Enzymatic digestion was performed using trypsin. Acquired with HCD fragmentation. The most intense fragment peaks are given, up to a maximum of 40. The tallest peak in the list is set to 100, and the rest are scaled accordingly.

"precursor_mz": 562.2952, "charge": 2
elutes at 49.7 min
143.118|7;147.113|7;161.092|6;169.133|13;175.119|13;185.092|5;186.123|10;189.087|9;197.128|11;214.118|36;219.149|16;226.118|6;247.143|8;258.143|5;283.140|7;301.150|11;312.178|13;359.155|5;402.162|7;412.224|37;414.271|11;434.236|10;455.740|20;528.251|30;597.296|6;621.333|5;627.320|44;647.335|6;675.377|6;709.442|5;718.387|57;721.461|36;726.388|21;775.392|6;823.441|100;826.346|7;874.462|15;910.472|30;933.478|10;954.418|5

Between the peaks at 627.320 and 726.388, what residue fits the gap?
The residue matching the gap of 99.068 is valine (V), residue mass 99.068.

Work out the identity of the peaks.
175.12 -> y(1) +R, 312.18 -> y(2) +H, 528.25 -> y(4) +SE, 627.32 -> y(5) +V, 726.39 -> y(6) +V, 823.44 -> y(7) +P, 412.22 -> y(7) 2+, 910.47 -> y(8) +S, 455.74 -> y(8) 2+, 214.12 -> b(2) +[Carbamyl]-GI, 301.15 -> b(3) +S, 283.14 -> b(3)-H2O, 186.12 -> a(2), 169.13 -> internal-PV-CO, 185.09 -> internal-SP, 197.13 -> internal-PV

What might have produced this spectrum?
[Carbamyl]-GISPVVSEHR (almost certain, 99%)

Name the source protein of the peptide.
Ataxin-2 (ATXN2, Q99700), residues 782 to 791.

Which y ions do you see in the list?
y1, y2, y4, y5, y6, y7 and y8.

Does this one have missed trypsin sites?
There are none.